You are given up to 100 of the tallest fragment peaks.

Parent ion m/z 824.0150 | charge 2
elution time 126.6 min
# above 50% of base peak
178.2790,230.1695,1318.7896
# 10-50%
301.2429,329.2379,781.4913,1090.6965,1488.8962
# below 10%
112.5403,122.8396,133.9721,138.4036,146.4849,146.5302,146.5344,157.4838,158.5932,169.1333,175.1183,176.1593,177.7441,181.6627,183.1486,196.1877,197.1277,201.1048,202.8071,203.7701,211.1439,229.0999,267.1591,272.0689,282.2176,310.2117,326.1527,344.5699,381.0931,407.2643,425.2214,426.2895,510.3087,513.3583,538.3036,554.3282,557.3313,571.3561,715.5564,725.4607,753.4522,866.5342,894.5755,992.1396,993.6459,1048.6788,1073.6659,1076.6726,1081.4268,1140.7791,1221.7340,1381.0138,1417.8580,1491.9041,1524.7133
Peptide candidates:
1) [TMT6plex]-VPMPVLPLPVLSR (0.99)
PTMs: a TMT 6/10/11-plex tag on the N-terminus
Error: -0.1 ppm
Intensity explained: 73%
Cleavage: one end was not made by the enzyme
Stretches of unproven order: P7-L8, P9-S12
Peak assignments:
y12 1318.7896
whole tag 230.1695
b1 329.2379
a1 301.2429
y10 1090.6965
y7 781.4913
int. PV 197.1277
y8 894.5755
int. PVL 310.2117
int. PVLP 407.2643
b5 753.4522
y5-NH3 554.3282
b3 557.3313
y5 571.3561
int. PV-CO 169.1333
y1 175.1183
y11 1221.7340
b6 866.5342
b2 426.2895
int. PM-CO 201.1048
int. PM 229.0999
int. PMPV 425.2214
y9 993.6459
b8 1076.6726
int. LP-CO 183.1486
y10-NH3 1073.6659
int. PMPVL 538.3036
a5 725.4607
int. LP 211.1439
int. PMP 326.1527
a8 1048.6788

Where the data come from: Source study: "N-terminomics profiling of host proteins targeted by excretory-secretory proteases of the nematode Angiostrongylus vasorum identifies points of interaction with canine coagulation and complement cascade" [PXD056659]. Species in the dataset: Canis lupus familiaris and Angiostrongylus vasorum. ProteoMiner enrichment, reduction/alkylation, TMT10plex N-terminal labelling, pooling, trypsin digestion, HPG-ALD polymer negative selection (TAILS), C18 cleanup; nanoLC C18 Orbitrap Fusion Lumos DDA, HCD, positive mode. Recorded for this sample: material: plasma (citrate); health: healthy; tmt channels: Angiostrongylus vasorum ESP-treated and PBS control, 5 dogs each; extract: post-polymer N-terminal peptides (TAILS). Proteolytic enzyme: trypsin. Run on Orbitrap Fusion Lumos, fragmented with HCD.